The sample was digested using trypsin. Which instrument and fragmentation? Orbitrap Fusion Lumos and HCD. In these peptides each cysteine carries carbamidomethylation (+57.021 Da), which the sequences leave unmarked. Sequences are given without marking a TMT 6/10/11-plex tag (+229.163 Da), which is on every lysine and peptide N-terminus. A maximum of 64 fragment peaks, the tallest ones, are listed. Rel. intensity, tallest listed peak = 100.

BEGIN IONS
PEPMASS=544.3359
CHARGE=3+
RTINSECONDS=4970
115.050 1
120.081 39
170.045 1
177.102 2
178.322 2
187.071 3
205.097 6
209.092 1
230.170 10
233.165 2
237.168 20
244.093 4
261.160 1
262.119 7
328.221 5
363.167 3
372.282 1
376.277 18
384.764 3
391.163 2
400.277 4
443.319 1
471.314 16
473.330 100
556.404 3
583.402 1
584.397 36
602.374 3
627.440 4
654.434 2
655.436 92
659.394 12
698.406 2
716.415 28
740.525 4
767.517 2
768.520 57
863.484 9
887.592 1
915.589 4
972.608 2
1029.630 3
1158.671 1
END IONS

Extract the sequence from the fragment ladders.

Precursor: m/z 544.3359; charge: 3+; neutral mass: 1629.986 Da.

Beginning at water plus a proton (19.018), read the y ions from the C-terminus:
y1 376.277: +357.259 = K(+229.16)
y2 473.330: +97.053 = P
y3 602.374: +129.044 = E
y4 659.394: +57.020 = G
y5 716.415: +57.021 = G
y6 863.484: +147.069 = F
The last y ion falls 767.51 short of MH+, which corresponds to a gap, left open

Beginning at a proton (1.007), read the b ions from the N-terminus:
b2 400.277: +399.270 = perhaps A + V, or G + L/I, after taking off the terminal +229.16 (order unknown)
b3 471.314: +71.037 = A
b4 584.397: +113.083 = L/I
b5 655.436: +71.039 = A
b6 768.520: +113.084 = L/I
b7 915.589: +147.069 = F
b8 972.608: +57.019 = G
b9 1029.630: +57.022 = G
b10 1158.671: +129.041 = E
(MH+ - H2O) less the final b ion: 454.31 = perhaps K(+229.16) + P (order unknown)

These singly charged ions give only part of the sequence: [gap 399.270]ALALFGGEPK. Each L may be isoleucine.

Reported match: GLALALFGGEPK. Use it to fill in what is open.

The gap of 399.270 is [TMT6plex]-GL, calculated 399.268.
Total: 1629.986 Da calculated, 1629.986 Da from the precursor.

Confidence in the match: firm
Labelled peaks: y1 = 376.28, y2 = 473.33, y2++ = 237.17, y3 = 602.37, y4 = 659.39, y5 = 716.42, y6 = 863.48, b2 = 400.28, b3 = 471.31, b4 = 584.40, b5 = 655.44, b6 = 768.52, b7 = 915.59, b8 = 972.61, b9 = 1029.63, b10 = 1158.67, y5-H2O = 698.41, a2 = 372.28, a3 = 443.32, a4 = 556.40, a5 = 627.44, a6 = 740.53, a7 = 887.59, GG internal = 115.05, FG-CO internal = 177.10, GE internal = 187.07, FG internal = 205.10, LF-CO internal = 233.17, GGE internal = 244.09, LF internal = 261.16, FGG internal = 262.12, FGGE internal = 391.16, immonium F = 120.08, tag ion = 230.17